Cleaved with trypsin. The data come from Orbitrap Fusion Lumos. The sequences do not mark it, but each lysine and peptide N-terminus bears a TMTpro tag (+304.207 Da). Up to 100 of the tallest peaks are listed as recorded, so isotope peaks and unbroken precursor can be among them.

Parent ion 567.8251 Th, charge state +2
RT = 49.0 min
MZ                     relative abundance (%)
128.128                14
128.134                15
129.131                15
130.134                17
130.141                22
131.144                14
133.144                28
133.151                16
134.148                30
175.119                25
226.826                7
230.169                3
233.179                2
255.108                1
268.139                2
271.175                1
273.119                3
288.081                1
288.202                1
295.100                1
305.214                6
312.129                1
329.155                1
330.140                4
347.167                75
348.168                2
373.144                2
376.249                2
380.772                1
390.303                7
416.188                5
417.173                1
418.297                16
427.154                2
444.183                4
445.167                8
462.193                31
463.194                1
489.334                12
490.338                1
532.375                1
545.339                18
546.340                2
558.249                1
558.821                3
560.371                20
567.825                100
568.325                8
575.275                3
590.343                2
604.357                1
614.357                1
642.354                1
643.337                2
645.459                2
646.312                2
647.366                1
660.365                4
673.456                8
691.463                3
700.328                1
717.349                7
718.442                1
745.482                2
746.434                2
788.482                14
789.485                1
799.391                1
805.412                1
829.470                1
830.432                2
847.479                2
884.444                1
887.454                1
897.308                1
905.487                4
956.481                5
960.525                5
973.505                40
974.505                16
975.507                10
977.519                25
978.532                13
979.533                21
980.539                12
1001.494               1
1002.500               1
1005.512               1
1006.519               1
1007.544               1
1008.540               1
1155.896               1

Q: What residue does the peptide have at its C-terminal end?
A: The residue is arginine (R).

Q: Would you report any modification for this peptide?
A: Yes, the following: deamidation on N5.

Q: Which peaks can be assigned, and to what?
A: 128.128: tag reporter; 128.134: tag reporter; 129.131: tag reporter; 130.134: tag reporter; 130.141: tag reporter; 131.144: tag reporter; 133.144: tag reporter; 133.151: tag reporter; 134.148: tag reporter; 175.119: y1; 273.119: y2-NH3; 288.081: int. N[Deamidated]GD; 305.214: whole tag; 329.155: y3-H2O; 330.140: y3-NH3; 347.167: y3; 348.168: y3 13C; 390.303: a1; 418.297: b1; 444.183: y4-H2O; 445.167: y4-NH3; 462.193: y4; 463.194: y4 13C; 489.334: b2; 490.338: b2 13C; 532.375: a3; 558.249: y5-NH3; 558.821: prec-H2O++; 560.371: b3; 567.825: prec++; 568.325: prec++ 13C; 575.275: y5; 645.459: a4; 646.312: y6; 673.456: b4; 700.328: y7-NH3; 717.349: y7; 788.482: b5; 789.485: b5 13C; 960.525: b7

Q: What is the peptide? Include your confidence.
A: IAAIN[Deamidated]GDR
Reliability: 0.99